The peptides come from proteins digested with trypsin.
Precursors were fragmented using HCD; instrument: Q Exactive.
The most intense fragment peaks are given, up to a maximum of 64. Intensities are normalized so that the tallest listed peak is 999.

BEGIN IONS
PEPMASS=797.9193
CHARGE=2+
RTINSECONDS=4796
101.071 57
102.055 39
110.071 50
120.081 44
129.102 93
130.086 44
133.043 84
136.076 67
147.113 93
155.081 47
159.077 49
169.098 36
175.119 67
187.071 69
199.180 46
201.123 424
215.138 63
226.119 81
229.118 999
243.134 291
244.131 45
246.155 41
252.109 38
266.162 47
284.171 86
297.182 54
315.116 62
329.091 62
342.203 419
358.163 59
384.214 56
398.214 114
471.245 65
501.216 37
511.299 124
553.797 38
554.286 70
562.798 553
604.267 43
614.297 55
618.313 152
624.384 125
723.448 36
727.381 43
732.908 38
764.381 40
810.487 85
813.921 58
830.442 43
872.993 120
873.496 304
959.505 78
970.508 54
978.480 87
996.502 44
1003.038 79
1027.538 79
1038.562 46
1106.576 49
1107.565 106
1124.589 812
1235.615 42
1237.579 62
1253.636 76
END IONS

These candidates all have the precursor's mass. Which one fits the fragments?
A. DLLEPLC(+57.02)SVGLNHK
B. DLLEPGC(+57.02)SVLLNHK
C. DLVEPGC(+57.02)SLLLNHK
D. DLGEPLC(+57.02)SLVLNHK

DLLEPGC(+57.02)SVLLNHK, option B.

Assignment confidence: almost certain
Ion assignments:
- imm(E), 102.055
- imm(H), 110.071
- y1-H2O, 129.102
- y1-NH3, 130.086
- imm(C(cam)), 133.043
- y1, 147.113
- int(PG), 155.081
- a2, 201.123
- int(LE-CO), 215.138
- b2, 229.118
- int(LE), 243.134
- int(NH), 252.109
- y2-H2O, 266.162
- y2, 284.171
- b3, 342.203
- y3, 398.214
- b4, 471.245
- int(PGC(+57.02)SV), 501.216
- y4, 511.299
- y10-H2O²⁺, 553.797
- y10-NH3²⁺, 554.286
- y10²⁺, 562.798
- int(PGC(+57.02)SVL), 614.297
- y11-H2O²⁺, 618.313
- y5, 624.384
- y6, 723.448
- y7, 810.487
- y8, 970.508
- y9, 1027.538
- y10-H2O, 1106.576
- y10-NH3, 1107.565
- y10, 1124.589
- y11-H2O, 1235.615
- y11, 1253.636